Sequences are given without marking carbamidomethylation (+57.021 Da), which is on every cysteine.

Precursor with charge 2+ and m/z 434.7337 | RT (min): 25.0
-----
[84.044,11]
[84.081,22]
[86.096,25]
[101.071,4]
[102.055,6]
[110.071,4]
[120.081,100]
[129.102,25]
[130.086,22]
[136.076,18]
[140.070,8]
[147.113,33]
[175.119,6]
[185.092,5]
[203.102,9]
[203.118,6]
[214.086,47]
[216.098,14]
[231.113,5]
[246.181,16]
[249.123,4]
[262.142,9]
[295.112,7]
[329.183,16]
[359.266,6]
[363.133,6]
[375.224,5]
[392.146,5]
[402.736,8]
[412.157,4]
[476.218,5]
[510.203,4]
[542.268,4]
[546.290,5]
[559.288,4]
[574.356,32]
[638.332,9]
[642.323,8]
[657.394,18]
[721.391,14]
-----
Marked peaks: Q-17 immonium 84.044; K-17 immonium 84.081; L/I immonium 86.096; Q immonium 101.071; F immonium 120.081; y1-18 129.102; y1-17 130.086; y1 147.113; SQ internal 216.098; b2-64 231.113; y2 246.181; b2 295.112; SQL internal 329.183; y3 359.266; M[+15.9949]SQ internal 363.133; prec-64^2 402.736; M[+15.9949]SQL internal 476.218; b4 510.203; b5-64 559.288; y5 574.356; y6-64 657.394; y6 721.391
Top hit: FM[+15.9949]SQLVK
Probability correct: 0.99
Precursor error: +0.5 ppm
Explained intensity: 71%
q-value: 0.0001
Protein match: Uncharacterized protein (KIW84_062968, A0A9D4W8E9)
Position in protein: 190-196
Measured neutral mass: 867.453 Da

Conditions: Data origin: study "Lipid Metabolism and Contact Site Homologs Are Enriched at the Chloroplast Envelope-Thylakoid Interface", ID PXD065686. The sample under study is from Lathyrus oleraceus. Cleaved with trypsin. MS used: Orbitrap Eclipse.